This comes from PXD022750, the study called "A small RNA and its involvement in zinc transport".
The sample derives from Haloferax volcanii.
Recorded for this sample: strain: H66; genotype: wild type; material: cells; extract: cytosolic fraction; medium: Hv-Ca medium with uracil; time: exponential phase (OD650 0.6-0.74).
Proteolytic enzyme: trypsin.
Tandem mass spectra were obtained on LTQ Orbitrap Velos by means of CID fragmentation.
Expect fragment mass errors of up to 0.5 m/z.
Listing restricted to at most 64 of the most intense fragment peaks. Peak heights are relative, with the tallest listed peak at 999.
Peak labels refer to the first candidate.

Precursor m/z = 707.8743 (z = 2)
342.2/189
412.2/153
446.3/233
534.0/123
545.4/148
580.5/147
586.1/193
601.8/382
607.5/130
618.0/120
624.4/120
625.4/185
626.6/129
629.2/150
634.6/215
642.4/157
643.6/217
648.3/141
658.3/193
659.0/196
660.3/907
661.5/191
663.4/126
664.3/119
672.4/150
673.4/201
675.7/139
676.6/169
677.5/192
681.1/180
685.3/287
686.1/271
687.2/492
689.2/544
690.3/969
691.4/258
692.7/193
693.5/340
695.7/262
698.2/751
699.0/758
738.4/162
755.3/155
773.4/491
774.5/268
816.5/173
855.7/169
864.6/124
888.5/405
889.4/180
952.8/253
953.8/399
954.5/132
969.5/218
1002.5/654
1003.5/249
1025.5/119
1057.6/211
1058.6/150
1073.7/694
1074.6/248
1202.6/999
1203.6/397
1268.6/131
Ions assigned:
446.3 → y4
545.4 → y5 +V
660.3 → y6 +D
773.4 → y7 +I
888.5 → y8 +D
1002.5 → y9 +N
1073.7 → y10 +A
1202.6 → y11 +E
601.8 → y11^2
658.3 → y12^2 +L
342.2 → b3 +VLE
642.4 → b6 +AND
969.5 → b9 +IDV
1268.6 → b12 +EAV
624.4 → b6-H2O
625.4 → b6-NH3
738.4 → b7-NH3
699.0 → p-H2O^2
661.5 → y6+i
774.5 → y7+i
889.4 → y8+i
1003.5 → y9+i
1074.6 → y10+i
1203.6 → y11+i
Candidates, best first:
- VLEANDIDVEAVK, 0.99
PTMs: none
Monoisotopic mass: 1413.7351 Da
Mass error: -0.8 ppm
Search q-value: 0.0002
Observed mass: 1413.734 Da